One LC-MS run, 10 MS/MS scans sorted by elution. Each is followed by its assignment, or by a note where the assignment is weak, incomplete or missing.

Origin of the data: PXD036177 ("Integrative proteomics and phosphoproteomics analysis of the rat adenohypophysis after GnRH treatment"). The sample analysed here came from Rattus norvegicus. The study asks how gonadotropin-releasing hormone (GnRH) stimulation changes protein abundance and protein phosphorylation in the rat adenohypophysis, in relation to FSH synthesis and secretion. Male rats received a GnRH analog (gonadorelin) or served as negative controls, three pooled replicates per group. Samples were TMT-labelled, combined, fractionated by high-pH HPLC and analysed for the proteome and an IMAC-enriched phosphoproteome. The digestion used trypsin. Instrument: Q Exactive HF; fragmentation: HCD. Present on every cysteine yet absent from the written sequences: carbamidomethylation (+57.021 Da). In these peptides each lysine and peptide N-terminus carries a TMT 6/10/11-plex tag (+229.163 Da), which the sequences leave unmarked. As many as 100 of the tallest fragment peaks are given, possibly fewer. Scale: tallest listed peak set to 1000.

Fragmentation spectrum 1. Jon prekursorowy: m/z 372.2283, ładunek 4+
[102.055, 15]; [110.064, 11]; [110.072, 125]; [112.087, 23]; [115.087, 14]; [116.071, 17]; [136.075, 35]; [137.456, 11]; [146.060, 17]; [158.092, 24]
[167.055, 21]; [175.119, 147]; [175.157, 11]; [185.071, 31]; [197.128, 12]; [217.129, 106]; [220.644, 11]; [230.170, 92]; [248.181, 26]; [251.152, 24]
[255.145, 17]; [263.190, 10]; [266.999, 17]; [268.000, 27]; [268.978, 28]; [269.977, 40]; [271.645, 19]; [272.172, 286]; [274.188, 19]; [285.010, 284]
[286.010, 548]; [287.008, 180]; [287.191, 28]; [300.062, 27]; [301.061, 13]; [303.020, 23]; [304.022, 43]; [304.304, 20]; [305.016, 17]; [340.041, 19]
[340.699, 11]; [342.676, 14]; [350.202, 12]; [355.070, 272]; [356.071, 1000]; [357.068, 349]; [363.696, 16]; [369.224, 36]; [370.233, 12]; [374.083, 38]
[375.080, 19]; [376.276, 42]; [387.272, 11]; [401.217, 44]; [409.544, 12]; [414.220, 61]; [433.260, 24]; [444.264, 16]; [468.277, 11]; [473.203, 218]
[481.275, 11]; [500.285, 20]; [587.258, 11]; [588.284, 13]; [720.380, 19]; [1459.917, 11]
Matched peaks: no ion series assigned
First choice: no reliable match

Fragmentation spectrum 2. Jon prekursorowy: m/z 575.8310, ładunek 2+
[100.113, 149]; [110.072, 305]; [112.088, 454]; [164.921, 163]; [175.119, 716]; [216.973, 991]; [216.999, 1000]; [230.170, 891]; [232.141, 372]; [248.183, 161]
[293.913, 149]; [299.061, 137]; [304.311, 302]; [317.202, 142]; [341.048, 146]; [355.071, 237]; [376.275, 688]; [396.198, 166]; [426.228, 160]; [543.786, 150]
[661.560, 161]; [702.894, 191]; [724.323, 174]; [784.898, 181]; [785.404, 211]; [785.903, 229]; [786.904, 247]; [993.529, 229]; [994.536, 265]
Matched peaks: no ion series assigned
First choice: unidentified

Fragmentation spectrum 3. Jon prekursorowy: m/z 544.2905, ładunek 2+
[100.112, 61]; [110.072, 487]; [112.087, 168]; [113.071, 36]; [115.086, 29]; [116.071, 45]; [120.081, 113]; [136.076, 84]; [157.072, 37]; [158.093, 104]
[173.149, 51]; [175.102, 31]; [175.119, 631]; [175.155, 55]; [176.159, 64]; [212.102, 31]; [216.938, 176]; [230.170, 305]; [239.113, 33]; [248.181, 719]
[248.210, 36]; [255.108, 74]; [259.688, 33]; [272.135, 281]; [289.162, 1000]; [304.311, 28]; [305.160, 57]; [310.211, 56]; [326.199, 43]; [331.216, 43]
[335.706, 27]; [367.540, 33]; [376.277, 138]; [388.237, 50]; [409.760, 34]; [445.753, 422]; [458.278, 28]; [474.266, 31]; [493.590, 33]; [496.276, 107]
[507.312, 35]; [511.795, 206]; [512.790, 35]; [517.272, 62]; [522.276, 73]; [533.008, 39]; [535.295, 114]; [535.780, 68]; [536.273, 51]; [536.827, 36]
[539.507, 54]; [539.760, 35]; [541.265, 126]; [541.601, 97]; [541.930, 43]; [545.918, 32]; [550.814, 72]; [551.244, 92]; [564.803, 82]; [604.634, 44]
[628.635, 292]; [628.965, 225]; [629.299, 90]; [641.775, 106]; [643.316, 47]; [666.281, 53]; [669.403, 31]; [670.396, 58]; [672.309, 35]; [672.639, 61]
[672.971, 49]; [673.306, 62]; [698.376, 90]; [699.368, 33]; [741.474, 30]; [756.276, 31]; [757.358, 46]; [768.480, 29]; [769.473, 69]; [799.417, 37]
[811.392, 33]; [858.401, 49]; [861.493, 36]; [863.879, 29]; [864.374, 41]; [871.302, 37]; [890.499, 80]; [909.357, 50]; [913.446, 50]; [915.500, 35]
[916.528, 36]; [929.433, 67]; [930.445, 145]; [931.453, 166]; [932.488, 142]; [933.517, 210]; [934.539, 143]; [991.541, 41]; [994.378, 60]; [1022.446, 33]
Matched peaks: 175.119 y1 | 289.162 y2 | 757.358 y6 | 331.216 b1 | 388.237 b2 | 698.376 b4 | 799.417 b5 | 913.446 b6 | 158.093 y1-NH3 | 272.135 y2-NH3 | 507.312 a3 | 535.780 p-NH3(2+) | 112.087 immonium R-NH3 | 120.081 immonium F | 136.076 immonium Y | 230.170 cleaved tag
First choice: TGFYTNR (55%)

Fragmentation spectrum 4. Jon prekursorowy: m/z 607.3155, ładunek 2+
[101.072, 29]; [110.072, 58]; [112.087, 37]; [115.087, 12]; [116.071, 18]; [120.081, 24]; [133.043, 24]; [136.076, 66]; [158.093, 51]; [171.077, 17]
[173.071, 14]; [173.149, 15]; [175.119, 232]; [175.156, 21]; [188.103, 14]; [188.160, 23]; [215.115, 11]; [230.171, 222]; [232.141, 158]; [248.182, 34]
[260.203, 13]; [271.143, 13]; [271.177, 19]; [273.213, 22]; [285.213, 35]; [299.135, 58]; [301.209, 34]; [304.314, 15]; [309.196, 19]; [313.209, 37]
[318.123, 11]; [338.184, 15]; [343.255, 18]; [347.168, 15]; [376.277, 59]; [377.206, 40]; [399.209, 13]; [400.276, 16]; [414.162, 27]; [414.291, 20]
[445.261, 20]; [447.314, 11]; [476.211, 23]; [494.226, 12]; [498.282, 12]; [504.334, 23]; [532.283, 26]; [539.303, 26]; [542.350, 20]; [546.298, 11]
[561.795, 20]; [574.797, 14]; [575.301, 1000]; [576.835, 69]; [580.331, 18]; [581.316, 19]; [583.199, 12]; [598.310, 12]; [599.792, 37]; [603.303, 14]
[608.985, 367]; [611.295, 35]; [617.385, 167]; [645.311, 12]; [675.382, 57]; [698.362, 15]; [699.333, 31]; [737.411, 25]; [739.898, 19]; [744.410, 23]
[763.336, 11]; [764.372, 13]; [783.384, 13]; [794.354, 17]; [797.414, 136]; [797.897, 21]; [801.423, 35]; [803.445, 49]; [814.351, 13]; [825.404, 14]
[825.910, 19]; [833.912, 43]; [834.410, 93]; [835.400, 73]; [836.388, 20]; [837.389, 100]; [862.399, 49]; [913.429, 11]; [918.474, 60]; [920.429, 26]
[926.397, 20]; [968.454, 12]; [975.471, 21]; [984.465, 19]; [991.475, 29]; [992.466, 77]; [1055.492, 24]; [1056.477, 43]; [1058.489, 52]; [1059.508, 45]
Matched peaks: 175.119 y1 | 814.351 y7 | 913.429 y8 | 301.209 b1 | 400.276 b2 | 675.382 b5 | 158.093 y1-NH3 | 318.123 y2-NH3 | 273.213 a1 | 598.310 p-H2O(2+) | 112.087 immonium R-NH3 | 120.081 immonium F | 133.043 immonium C(cam) | 230.171 cleaved tag
First choice: AVSTSFGCR (35%)

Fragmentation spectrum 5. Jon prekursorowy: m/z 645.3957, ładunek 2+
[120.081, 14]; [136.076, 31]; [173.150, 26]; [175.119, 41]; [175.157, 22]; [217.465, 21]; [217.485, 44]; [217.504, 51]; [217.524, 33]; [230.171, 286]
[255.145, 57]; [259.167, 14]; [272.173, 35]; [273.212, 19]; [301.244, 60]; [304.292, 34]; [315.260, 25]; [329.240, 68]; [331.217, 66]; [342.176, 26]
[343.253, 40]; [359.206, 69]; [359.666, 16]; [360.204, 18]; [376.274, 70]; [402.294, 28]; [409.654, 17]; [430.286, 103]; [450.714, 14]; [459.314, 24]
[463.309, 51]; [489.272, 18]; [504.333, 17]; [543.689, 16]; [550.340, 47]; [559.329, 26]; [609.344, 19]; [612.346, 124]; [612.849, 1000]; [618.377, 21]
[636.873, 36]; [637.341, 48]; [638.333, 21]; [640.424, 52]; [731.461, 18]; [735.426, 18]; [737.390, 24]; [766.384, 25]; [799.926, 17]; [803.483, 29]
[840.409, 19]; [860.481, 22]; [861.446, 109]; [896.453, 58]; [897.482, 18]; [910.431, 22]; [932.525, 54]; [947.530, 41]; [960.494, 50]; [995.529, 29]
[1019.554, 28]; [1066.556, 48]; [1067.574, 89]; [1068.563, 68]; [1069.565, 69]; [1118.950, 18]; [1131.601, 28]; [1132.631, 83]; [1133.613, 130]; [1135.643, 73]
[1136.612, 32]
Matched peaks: 376.274 y1 | 504.333 y2 | 618.377 y3 | 731.461 y4 | 947.530 y6 | 343.253 b1 | 430.286 b2 | 559.329 b3 | 897.482 b6-NH3 | 315.260 a1 | 402.294 a2 | 636.873 p-NH3(2+) | 230.171 cleaved tag
First choice: LSELNQK (80%)

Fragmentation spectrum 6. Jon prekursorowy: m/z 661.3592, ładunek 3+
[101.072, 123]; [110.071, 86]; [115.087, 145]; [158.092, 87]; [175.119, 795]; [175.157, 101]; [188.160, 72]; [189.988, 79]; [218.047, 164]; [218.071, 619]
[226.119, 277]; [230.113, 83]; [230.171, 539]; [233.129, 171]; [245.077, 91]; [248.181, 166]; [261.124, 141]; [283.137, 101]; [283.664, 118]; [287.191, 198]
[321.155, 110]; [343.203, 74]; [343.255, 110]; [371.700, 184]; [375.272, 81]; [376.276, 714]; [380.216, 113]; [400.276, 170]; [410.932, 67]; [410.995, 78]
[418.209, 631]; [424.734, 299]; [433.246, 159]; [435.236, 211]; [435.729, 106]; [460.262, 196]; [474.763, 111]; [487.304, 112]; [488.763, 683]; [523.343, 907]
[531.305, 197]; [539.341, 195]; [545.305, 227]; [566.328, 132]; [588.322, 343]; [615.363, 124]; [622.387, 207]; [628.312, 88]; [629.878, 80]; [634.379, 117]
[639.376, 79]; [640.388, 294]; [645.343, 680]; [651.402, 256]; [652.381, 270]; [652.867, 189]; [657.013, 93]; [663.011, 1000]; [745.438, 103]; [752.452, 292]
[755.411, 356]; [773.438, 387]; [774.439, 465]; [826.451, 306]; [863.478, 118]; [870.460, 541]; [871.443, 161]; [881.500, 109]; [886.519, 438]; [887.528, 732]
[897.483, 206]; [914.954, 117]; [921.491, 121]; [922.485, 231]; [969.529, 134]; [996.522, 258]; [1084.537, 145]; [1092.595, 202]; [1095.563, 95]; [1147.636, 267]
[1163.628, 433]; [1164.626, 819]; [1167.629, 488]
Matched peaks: no ion series assigned
First choice: no reliable match
A peptide near this m/z would explain some peaks: GLSQSALPYR (2+, m/z 660.88): 175.119 y1 | 400.276 b2 | 435.236 y3 | 487.304 b3 | 615.363 b4 | 773.438 b6 | 886.519 b7

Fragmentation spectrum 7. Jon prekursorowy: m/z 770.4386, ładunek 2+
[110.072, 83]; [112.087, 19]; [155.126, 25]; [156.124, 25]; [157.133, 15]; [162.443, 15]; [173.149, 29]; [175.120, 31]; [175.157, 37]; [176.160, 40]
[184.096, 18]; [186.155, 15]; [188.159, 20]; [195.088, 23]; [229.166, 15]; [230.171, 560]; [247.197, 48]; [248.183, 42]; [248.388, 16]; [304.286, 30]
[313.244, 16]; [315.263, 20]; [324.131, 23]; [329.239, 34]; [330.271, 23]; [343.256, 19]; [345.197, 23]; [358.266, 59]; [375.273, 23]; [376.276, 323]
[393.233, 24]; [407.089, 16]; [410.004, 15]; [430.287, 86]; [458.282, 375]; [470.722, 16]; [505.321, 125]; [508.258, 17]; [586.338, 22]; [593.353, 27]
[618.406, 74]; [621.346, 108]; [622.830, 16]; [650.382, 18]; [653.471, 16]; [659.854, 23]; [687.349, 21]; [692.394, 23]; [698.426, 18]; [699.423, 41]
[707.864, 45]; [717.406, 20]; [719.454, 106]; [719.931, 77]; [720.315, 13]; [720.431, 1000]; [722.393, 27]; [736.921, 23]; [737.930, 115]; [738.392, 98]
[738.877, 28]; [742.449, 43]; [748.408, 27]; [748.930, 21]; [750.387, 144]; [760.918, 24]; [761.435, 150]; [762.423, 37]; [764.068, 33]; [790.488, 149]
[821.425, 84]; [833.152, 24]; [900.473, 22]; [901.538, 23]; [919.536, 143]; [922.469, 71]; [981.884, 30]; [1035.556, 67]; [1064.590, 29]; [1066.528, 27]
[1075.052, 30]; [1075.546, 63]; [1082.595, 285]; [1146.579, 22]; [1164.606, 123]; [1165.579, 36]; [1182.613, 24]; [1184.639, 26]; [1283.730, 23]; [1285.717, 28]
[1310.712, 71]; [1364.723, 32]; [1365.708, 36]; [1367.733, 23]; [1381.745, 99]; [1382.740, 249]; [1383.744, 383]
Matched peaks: 376.276 y1 | 505.321 y2 | 919.536 y6 | 1082.595 y7 | 329.239 b1 | 458.282 b2 | 621.346 b3 | 692.394 b4 | 1035.556 b7 | 1164.606 b8 | 358.266 y1-H2O | 1064.590 y7-H2O | 1146.579 b8-H2O | 430.287 a2 | 593.353 a3 | 761.435 p-H2O(2+) | 230.171 cleaved tag
First choice: VEYATIEEK (30%)

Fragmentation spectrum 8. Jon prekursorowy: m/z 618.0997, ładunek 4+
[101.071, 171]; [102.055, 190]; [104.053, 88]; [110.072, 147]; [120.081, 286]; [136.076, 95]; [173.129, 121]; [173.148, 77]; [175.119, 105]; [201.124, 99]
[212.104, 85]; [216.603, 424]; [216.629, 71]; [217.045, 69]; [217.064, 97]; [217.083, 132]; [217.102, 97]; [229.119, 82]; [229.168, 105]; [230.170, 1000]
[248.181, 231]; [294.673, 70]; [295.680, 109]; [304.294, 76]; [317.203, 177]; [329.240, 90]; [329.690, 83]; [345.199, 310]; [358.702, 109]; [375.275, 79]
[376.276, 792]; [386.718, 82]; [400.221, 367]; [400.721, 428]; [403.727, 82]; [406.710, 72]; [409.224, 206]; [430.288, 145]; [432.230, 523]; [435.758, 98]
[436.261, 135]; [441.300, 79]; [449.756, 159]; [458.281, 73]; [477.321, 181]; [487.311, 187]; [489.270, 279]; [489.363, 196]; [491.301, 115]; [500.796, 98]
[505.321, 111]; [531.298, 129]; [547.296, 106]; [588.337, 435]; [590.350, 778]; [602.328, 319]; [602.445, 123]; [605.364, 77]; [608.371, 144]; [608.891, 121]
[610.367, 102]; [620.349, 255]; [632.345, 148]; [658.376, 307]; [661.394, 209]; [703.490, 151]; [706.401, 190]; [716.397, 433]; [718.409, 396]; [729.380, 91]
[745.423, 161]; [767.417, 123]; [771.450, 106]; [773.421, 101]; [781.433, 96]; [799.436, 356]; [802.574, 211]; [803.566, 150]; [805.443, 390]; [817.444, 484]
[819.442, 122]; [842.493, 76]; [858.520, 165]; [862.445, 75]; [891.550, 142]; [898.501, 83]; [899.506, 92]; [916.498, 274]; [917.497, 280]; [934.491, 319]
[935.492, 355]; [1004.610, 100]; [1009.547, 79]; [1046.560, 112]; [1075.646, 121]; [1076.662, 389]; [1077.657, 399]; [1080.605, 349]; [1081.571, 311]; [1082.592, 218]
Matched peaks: no ion series assigned
First choice: unassigned

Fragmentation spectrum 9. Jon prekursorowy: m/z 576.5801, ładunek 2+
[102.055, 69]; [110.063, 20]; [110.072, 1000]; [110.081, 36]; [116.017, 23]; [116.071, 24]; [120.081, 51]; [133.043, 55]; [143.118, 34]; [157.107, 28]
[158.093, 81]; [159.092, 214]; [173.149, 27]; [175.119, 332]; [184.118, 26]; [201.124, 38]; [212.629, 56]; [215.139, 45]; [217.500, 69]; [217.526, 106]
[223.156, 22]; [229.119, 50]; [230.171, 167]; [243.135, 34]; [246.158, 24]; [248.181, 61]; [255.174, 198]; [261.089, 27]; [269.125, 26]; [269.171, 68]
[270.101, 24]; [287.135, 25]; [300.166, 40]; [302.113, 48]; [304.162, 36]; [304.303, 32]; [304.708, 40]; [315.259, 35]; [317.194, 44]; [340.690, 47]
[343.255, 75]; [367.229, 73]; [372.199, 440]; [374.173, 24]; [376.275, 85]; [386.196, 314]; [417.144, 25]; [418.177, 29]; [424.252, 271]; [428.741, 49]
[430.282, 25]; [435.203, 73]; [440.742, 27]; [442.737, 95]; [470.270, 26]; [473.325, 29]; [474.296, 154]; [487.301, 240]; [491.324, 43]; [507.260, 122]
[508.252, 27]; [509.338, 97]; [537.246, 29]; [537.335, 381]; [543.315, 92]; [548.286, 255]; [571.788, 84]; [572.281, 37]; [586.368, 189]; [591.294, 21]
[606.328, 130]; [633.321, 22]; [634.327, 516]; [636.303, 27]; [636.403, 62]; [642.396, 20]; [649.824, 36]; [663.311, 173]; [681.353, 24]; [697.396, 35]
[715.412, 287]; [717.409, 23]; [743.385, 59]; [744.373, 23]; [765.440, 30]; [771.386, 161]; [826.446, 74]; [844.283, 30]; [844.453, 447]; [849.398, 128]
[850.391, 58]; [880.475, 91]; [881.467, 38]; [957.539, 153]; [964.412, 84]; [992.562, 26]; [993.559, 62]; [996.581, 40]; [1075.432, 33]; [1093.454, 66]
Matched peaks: no ion series assigned
First choice: none found
A peptide near this m/z would explain some peaks: IMCHLEEVGLAAR (3+, m/z 576.64): 175.119 y1 | 246.158 y2 | 317.194 y3 | 474.296 b2 | 487.301 y5 | 586.368 y6 | 634.327 b3 | 715.412 y7 | 771.386 b4 | 844.453 y8 | 957.539 y9

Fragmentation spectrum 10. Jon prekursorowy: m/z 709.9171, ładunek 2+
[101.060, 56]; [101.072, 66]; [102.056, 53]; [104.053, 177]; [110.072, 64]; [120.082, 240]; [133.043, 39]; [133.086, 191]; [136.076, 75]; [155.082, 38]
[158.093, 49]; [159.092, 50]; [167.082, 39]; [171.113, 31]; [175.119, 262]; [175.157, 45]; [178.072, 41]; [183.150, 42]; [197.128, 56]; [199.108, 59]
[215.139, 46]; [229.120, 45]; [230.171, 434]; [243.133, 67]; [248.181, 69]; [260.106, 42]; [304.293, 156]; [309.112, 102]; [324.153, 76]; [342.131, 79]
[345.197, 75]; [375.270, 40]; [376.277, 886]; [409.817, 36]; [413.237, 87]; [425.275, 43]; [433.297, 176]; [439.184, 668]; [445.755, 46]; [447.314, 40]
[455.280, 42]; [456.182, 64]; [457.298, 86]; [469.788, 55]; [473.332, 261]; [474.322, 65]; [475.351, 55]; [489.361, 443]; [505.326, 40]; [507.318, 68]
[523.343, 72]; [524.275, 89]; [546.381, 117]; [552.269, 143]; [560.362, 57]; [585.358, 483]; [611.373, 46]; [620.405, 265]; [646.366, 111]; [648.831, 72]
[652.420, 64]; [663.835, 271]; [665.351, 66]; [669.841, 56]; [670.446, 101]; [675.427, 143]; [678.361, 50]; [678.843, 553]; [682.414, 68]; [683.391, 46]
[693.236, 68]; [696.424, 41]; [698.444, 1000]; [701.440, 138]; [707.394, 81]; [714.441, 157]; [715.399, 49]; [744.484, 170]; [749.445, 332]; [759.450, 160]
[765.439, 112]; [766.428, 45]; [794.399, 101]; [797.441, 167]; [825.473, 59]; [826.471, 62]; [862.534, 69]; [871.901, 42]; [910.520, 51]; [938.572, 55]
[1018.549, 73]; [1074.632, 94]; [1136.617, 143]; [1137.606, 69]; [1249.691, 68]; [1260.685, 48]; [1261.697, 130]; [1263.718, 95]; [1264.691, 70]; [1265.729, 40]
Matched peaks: no ion series assigned
First choice: no reliable match